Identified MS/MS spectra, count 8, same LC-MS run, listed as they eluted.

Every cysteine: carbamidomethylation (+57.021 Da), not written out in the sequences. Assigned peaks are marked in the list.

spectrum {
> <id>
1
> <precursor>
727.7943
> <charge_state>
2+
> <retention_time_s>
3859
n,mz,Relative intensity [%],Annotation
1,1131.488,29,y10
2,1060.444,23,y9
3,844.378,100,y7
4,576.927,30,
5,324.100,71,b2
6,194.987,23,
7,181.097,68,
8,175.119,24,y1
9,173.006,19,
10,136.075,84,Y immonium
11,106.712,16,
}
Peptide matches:
- YCATDPDNDLDR | good, 90%

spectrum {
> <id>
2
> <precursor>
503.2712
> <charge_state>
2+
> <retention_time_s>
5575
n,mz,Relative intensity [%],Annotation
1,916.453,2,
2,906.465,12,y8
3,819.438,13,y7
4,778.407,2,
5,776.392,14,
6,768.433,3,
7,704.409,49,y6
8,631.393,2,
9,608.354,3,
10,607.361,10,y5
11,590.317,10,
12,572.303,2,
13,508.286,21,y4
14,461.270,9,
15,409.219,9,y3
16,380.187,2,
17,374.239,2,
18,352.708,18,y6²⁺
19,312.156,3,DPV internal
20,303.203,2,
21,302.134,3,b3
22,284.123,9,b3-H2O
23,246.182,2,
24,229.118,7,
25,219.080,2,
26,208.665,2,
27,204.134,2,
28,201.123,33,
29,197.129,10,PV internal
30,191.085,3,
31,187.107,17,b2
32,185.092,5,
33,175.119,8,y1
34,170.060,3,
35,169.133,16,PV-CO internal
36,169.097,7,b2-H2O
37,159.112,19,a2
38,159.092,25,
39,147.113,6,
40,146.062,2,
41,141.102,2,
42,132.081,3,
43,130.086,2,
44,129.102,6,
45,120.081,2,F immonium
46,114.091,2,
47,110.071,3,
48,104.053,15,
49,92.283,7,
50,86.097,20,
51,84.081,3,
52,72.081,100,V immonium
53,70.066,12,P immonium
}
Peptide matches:
- VSDPVVSFR | firm, 99%

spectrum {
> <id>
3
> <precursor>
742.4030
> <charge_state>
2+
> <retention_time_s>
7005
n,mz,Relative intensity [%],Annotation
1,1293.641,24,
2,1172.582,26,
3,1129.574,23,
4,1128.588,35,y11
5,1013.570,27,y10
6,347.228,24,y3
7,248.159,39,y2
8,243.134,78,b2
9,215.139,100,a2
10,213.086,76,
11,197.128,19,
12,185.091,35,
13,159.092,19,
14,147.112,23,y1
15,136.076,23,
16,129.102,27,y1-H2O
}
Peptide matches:
- EILDGDNGPILVTK | good, 90%

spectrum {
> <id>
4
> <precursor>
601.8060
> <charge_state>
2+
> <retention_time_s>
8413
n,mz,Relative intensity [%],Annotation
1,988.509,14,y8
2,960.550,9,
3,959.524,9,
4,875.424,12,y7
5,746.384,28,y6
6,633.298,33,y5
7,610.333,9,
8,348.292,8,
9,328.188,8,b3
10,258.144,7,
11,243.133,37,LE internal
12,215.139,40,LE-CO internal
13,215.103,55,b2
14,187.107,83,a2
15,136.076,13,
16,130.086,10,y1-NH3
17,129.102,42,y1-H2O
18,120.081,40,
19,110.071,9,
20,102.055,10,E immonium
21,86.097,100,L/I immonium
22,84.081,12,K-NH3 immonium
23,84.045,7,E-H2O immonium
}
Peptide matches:
- DVLELGENWK | good, 90%

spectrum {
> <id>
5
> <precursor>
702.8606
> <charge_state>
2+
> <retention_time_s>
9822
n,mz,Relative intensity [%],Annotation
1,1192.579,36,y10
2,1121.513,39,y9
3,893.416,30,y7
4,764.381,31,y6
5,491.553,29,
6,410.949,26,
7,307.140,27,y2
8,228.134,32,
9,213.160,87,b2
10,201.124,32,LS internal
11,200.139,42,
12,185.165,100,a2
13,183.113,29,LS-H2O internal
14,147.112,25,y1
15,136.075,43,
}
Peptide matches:
- VLADIEALSWCK | firm, 99%

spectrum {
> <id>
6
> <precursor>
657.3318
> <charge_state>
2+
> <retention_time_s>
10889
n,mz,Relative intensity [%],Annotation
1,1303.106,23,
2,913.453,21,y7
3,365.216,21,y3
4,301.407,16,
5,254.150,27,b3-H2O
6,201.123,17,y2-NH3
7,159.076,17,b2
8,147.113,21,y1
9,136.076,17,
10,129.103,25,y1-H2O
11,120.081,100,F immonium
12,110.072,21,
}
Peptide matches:
- ASLETFNWFAK | good, 90%

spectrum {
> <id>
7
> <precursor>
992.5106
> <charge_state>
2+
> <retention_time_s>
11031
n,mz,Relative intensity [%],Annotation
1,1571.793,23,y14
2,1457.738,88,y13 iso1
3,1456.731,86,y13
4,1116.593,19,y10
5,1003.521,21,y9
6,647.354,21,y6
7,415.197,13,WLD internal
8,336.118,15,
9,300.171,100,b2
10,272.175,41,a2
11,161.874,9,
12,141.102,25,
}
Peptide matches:
- IWLDPNEINEISLANSR | good, 90%

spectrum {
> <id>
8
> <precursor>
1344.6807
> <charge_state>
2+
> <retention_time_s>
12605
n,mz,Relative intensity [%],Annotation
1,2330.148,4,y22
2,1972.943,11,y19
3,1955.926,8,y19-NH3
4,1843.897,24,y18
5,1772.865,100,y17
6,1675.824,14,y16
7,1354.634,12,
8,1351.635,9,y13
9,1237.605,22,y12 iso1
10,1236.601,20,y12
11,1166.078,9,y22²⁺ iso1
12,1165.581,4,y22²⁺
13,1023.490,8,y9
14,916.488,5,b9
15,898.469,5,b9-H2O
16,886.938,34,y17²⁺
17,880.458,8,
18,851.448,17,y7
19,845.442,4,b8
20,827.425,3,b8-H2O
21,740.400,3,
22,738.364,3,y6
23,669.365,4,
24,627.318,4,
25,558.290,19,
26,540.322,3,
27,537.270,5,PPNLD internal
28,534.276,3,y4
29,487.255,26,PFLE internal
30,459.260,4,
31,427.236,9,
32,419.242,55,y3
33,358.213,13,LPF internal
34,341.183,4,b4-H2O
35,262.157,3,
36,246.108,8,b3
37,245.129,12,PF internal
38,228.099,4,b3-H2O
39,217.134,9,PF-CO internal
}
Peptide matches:
- SASLPFLEAPPNLDGGVGDLGFDPFR | good, 90%

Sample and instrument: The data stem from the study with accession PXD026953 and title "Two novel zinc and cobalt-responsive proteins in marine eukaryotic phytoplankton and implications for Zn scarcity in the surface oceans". Conditions of this sample: organism: Thalassiosira pseudonana; strain: CCMP1335; material: whole cells; treatment: zinc added (no cobalt); time: log phase; medium: EDTA-buffered trace metal seawater medium. Enzymatic digestion was performed using trypsin. Spectra from Q Exactive.